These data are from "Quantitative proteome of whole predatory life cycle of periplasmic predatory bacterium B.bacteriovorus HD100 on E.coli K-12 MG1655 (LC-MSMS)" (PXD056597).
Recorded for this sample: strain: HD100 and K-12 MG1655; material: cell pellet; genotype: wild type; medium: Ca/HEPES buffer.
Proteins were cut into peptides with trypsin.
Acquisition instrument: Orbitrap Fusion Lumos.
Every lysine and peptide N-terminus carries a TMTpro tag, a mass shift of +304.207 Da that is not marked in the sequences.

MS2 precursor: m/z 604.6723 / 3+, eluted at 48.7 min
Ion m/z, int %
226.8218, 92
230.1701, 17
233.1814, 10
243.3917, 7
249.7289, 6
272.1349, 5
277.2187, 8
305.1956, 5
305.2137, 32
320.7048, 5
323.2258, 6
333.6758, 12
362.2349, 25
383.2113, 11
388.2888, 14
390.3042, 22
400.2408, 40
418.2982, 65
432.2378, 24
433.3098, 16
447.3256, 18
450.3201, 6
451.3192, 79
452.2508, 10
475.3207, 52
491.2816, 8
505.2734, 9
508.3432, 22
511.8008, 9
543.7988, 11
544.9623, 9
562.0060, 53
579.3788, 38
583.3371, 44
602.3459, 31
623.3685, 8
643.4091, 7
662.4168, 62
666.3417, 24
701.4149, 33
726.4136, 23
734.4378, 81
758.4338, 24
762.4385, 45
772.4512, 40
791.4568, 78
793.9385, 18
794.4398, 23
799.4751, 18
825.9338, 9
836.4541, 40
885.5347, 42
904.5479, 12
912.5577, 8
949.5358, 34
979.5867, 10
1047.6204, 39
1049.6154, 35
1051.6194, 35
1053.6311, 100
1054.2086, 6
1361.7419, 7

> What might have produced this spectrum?
M[+15.9949]VDVALHM[+15.9949]QK
Assignment confidence: 0.99

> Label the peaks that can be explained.
305.2137 (whole tag) | 400.2408 (y(4)-CH4SO++) | 432.2378 (y(4)++) | 433.3098 (y(1)-H2O) | 451.3192 (y(1)) | 452.2508 (b(1)) | 543.7988 (b(7)++) | 579.3788 (y(2)) | 583.3371 (parent-CH4SO+++) | 602.3459 (b(3)-CH4SO) | 662.4168 (y(3)-CH4SO) | 666.3417 (b(3)) | 701.4149 (b(4)-CH4SO) | 726.4136 (y(3)) | 772.4512 (b(5)-CH4SO) | 799.4751 (y(4)-CH4SO) | 836.4541 (b(5)) | 885.5347 (b(6)-CH4SO) | 912.5577 (y(5)-CH4SO) | 949.5358 (b(6))

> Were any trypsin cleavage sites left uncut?
Missed sites: 0.

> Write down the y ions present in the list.
y1, y2, y3 and y4.